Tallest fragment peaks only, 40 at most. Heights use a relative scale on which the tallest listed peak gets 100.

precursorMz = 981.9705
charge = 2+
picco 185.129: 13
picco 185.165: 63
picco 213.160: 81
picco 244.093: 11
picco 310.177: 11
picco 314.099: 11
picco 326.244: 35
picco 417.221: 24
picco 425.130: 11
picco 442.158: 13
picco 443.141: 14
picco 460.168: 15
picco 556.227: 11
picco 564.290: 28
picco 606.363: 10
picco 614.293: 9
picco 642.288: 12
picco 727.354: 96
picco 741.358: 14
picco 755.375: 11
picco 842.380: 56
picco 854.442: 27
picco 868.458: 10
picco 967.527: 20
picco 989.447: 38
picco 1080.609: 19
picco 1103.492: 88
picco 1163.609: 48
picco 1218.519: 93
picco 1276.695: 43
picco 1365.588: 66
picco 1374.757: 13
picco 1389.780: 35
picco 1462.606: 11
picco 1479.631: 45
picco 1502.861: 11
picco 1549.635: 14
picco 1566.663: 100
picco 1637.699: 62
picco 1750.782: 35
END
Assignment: LVLASNFDNFDYFNQR
Confidence: confident, 99%
Molecular formula: C90H127N23O27 | Calculated monoisotopic mass: 1961.9272 Da | Error: -0.4 ppm | Intensity explained: 72% | Cleavages seen: 12 of 15 | Protein match: Mediator of RNA polymerase II transcription subunit 1 (MED1, Q12321) | Neutral mass: 1961.926 Da | Residues whose order the peaks leave open: L1-V2, N14-R16
Peaks accounted for:
185.129  internal-LA
185.165  a2
213.160  b2
326.244  b3
417.221  y3
564.290  y4
727.354  y5
842.380  y6
989.447  y7
1103.492  y8
1218.519  y9
1365.588  y10
1462.606  y11-17
1479.631  y11
1549.635  y12-17
1566.663  y12
1637.699  y13
1750.782  y14

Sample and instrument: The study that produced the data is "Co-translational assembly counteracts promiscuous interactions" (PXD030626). The origin of the sample is Saccharomyces cerevisiae. Digestion: trypsin. Data were collected on Orbitrap Fusion Lumos. These are deconvoluted peaks, so an ion of higher charge, the precursor included, can appear at its 1+ m/z.